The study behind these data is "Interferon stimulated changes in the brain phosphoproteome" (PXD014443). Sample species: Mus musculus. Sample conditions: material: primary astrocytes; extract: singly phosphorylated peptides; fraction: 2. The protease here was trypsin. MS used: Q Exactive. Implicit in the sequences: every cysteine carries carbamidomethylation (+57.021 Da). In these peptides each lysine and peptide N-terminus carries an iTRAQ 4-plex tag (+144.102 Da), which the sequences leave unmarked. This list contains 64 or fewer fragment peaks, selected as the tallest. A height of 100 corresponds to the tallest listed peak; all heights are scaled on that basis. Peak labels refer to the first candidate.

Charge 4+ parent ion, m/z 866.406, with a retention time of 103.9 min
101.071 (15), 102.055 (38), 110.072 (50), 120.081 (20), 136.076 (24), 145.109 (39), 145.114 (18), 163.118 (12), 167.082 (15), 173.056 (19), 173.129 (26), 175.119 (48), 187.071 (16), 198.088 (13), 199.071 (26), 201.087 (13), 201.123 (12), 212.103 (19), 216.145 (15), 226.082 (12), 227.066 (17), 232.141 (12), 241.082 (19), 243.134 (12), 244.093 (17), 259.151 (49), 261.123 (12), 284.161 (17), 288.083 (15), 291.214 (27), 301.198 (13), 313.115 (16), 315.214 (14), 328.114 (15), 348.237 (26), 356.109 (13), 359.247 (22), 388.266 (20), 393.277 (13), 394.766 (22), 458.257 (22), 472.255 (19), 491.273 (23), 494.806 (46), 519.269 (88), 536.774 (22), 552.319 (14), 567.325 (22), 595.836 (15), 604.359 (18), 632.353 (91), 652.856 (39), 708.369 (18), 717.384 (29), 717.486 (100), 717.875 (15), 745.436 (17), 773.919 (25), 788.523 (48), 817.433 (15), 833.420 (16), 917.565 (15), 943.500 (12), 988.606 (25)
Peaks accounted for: 291.214 (y1), 348.237 (y2), 717.486 (y4), 359.247 (y4++), 788.523 (y5), 394.766 (y5++), 917.565 (y6), 988.606 (y7), 494.806 (y7++), 552.319 (y8++), 595.836 (y9++), 652.856 (y10++), 717.384 (y11++), 773.919 (y12++), 817.433 (y13++), 259.151 (b1), 519.269 (b3), 632.353 (b4), 745.436 (b5), 708.369 (y11-H2O++), 943.500 (b7-H3PO4), 491.273 (a3), 604.359 (a4), 173.056 (internal DG), 173.129 (internal SI-CO), 187.071 (internal DA), 201.087 (internal AE), 201.123 (internal SI), 226.082 (internal EN-H2O), 243.134 (internal IE), 244.093 (internal EN), 261.123 (internal PY), 288.083 (internal DGD), 102.055 (imm. E), 136.076 (imm. Y), 145.109 (tag ion)
Peptide matches:
  NPYLLS(+79.97)EEEDGDGDASIENSDAEAPKGK [99%]
PTMs: phosphorylation on S6
Calculated mass: 3461.5725 Da
Share of listed intensity explained: 66%
Taxon: Mus musculus
Measured neutral mass: 3461.595 Da